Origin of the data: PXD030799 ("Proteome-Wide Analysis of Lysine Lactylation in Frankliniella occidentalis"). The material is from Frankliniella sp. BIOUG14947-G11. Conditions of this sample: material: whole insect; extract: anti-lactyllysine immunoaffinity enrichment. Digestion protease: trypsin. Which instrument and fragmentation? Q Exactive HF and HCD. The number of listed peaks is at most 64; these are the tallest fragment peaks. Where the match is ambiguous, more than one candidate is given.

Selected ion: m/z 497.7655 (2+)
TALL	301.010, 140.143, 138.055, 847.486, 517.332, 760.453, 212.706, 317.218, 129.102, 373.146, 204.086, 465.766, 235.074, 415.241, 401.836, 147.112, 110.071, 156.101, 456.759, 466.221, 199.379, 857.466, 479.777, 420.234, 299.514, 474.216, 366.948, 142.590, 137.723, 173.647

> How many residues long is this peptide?
It contains 9 residues.

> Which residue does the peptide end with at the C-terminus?
K, lysine.

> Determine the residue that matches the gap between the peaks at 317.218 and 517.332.
Spacing 200.114 -> lysine (K) with lactylation, residue mass 200.116.

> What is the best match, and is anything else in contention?
M[+15.9949]SGSVK[+72.0211]GLK (good)

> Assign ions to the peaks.
| m/z | ion |
|---|---|
| 129.102 | y1-18 |
| 147.112 | y1 |
| 235.074 | b2 |
| 317.218 | y3 |
| 415.241 | y8-18^2+ |
| 465.766 | parent-64^2+ |
| 517.332 | y4 |
| 760.453 | y7 |
| 847.486 | y8 |

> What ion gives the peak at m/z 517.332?
m/z 517.332, ion y4, the last 4 residues (KGLK), charge 1+.

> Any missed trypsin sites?
None were missed.